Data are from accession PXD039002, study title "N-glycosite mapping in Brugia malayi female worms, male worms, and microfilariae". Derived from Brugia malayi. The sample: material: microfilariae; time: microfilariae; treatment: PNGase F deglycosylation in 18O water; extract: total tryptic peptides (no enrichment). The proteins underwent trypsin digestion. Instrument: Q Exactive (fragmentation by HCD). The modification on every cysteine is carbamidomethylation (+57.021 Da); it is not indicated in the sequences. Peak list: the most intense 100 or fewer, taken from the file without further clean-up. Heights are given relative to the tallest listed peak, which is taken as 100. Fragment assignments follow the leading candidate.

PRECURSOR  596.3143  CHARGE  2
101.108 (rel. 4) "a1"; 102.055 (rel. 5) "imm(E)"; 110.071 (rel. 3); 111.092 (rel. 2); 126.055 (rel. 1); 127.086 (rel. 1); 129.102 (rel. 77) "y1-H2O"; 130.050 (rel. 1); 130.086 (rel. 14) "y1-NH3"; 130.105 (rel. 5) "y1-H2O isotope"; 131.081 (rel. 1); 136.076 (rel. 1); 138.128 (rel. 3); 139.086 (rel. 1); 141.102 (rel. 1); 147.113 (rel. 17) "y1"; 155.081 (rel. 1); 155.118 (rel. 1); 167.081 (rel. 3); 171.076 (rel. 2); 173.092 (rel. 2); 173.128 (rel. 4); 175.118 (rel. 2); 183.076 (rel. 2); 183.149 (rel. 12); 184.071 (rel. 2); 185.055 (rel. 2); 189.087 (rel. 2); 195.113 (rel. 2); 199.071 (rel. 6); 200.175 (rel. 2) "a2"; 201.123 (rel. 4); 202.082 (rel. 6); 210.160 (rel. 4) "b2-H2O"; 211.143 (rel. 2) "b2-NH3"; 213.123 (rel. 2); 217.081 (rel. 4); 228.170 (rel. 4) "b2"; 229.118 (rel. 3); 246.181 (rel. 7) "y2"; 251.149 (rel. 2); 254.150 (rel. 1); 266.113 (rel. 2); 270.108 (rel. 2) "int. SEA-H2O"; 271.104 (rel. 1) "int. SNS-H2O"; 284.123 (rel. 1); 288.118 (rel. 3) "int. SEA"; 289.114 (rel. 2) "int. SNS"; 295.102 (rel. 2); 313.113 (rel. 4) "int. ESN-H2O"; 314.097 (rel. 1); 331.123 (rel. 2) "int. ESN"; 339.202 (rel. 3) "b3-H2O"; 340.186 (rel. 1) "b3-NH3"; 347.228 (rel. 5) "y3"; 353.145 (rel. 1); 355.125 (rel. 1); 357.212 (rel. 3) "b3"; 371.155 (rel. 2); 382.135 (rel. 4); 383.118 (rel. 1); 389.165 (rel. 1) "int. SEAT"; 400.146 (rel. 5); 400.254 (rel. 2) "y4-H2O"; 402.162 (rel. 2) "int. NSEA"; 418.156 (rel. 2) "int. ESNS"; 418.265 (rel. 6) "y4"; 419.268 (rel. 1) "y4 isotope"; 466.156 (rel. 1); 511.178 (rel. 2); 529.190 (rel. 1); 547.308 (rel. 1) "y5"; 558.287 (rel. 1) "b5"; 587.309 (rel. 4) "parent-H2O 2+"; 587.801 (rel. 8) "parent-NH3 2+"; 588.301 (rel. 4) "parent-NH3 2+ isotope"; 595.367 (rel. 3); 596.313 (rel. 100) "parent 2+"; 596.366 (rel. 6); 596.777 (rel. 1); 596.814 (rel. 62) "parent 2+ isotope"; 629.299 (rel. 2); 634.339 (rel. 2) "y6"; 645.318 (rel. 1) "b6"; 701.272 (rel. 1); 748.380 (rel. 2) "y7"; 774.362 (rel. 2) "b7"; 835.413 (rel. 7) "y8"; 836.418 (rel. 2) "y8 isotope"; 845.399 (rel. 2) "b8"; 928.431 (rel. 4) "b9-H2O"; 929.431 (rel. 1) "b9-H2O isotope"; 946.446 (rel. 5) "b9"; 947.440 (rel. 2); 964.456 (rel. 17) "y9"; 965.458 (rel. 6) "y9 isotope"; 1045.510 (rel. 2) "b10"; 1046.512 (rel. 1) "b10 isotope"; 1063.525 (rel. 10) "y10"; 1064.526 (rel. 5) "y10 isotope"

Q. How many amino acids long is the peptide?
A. 11 residues long.

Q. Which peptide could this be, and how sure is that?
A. KVESNSEATVK
Estimated confidence: 0.99
Alternatives: none in contention

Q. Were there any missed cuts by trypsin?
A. Total missed: 1 (after K1).

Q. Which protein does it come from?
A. BMA-ENPL-1, isoform b (bma-enpl-1, A0A1P6C609), residues 30 to 40.

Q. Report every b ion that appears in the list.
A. b2, b3, b5, b6, b7, b8, b9 and b10.